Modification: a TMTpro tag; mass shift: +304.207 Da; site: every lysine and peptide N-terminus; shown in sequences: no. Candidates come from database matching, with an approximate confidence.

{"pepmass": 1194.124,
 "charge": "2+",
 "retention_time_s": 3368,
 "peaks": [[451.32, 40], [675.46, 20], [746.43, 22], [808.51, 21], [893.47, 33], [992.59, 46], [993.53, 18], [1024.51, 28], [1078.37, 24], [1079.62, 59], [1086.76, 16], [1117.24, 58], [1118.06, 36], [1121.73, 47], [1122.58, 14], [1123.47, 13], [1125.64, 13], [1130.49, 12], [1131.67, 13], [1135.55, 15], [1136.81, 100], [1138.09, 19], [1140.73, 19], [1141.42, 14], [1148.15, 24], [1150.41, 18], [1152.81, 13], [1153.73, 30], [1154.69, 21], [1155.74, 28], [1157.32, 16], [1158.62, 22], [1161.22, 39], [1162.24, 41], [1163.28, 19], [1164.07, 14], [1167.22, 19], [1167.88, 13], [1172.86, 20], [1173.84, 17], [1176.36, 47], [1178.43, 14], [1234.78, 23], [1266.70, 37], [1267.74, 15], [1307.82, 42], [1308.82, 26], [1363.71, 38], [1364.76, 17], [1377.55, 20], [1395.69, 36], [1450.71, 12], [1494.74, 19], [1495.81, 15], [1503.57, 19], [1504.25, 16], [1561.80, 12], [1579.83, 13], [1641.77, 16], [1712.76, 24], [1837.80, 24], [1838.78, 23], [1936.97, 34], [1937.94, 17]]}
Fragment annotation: [(451.32, "y1"), (808.51, "y4"), (1024.51, "y6"), (1153.73, "y7"), (1266.70, "y8"), (1395.69, "y9"), (1494.74, "y10"), (1641.77, "y11"), (1712.76, "y12"), (675.46, "b4"), (746.43, "b5"), (893.47, "b6"), (992.59, "b7"), (1121.73, "b8"), (1234.78, "b9"), (1363.71, "b10"), (1450.71, "b11"), (1579.83, "b12"), (1837.80, "b14"), (1936.97, "b15"), (1135.55, "y7-H2O"), (1561.80, "b12-H2O"), (1122.58, "b8 M+1"), (1154.69, "y7 M+1"), (1267.74, "y8 M+1"), (1364.76, "b10 M+1"), (1495.81, "y10 M+1"), (1838.78, "b14 M+1"), (1937.94, "b15 M+1")]
Rank 1: PSGEAFVELESEEEVK (very strong)
PTMs: only the fixed ones
Chemical formula: C93[13C]14H169N19[15N]4O37
Monoisotopic mass: 2386.2401 Da
Explained intensity: 44%
Bonds covered: 11 of 15
Protein's organism: Homo sapiens
Measured neutral mass: 2386.233 Da

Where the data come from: The origin of the sample is Homo sapiens. The sample: strain: HEK293T; material: cultured cells; extract: AHA-labelled newly synthesized proteins, streptavidin enrichment. For digestion, trypsin was used. Instrument = Orbitrap Fusion Lumos; fragmentation = CID. Fragments were measured at unit resolution, so match them within 0.5 m/z.